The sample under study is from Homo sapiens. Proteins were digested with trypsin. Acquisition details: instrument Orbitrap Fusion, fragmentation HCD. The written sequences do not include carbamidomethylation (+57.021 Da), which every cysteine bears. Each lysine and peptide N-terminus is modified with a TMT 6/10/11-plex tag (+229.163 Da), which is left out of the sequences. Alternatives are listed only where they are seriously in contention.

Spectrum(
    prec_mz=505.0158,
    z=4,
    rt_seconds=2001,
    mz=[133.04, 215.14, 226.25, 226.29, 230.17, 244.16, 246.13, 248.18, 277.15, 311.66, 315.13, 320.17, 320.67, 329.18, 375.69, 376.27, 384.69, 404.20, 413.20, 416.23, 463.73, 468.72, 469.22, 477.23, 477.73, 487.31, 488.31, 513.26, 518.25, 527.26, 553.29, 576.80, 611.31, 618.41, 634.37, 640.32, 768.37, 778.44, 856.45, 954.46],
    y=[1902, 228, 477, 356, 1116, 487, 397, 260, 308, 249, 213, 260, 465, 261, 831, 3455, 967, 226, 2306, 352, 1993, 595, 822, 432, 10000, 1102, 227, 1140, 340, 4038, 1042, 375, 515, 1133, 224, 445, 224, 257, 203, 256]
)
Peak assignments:
477.73	b7++
527.26	b8++
376.27	y1
413.20	b6++
133.04	Imm-C(cam)
618.41	y3
230.17	cleaved tag
487.31	y2-H2O
553.29	b3
384.69	b5++
375.69	b5-H2O++
469.22	b7-NH3++
468.72	b7-H2O++
611.31	b10-H2O++
244.16	y2-H2O++
320.67	b4++
640.32	b4
576.80	b9++
416.23	b2
518.25	b8-H2O++
277.15	b3++
778.44	y4
311.66	b4-H2O++
404.20	b6-H2O++
768.37	b5
315.13	internal QGE
Matches:
  DAHSQGEVVSCLEK: 99%
Elemental formula: C79[13C]8H143N21[15N]2O29S | Precursor error: -0.5 ppm | Share of listed intensity explained: 83% | Bond coverage: 11 of 13 | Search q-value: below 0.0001 | Organism: Homo sapiens | Neutral mass: 2016.034 Da | Residues the ladder does not order: D1-A2, L12-E13